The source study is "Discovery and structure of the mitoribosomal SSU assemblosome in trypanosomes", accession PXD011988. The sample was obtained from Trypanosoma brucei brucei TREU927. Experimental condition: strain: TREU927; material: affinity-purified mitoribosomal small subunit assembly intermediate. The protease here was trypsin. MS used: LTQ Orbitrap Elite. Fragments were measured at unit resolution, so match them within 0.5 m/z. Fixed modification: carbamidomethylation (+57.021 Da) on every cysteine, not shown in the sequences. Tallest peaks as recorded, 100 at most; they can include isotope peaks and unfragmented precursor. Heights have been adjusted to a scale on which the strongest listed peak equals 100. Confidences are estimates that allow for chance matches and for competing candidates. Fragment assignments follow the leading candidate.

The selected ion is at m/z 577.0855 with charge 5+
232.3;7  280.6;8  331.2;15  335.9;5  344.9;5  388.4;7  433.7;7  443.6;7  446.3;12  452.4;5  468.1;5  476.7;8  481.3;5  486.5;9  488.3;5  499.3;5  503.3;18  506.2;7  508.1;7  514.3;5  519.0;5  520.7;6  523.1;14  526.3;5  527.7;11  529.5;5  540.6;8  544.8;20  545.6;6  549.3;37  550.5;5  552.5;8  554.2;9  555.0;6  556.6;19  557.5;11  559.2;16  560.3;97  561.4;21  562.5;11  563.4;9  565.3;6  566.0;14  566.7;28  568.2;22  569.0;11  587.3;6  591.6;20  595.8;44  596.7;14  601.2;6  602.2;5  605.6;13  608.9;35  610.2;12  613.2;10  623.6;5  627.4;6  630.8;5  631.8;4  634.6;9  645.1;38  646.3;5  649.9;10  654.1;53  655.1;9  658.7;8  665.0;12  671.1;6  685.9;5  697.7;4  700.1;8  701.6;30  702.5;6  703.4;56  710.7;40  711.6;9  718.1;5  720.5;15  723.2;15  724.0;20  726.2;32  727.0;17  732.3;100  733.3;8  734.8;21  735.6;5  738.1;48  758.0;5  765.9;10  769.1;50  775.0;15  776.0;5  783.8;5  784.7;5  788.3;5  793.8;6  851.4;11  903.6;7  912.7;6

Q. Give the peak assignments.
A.
y2 +GR: 232.3
y3 +V: 331.2
y4 +D: 446.3
y5 +G: 503.3
y6 +G: 560.3
b5: 514.3
b13^2: 654.1
b14^2 +L: 710.7
b17^3 +FTR: 608.9
b20^3 +PAD: 703.4
y14^2 or b21^3: 732.3
b15-H2O^2 or b22^3: 775.0
y6 M+1: 561.4

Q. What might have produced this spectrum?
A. AASHFHPPSSSLSLFTRPADSQGGDVGR
Est. probability: 99%

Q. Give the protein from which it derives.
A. Uncharacterized protein (Tb10.61.0460, Q387T1), residues 161 to 188.

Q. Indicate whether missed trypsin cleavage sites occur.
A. Missed cleavages: none.

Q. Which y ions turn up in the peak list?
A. y2, y3, y4, y5 and y6.

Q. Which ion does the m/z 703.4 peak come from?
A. For m/z 703.4, the assignment is b20^3: the first 20 residues (AASHFHPPSSSLSLFTRPAD), charge 3+.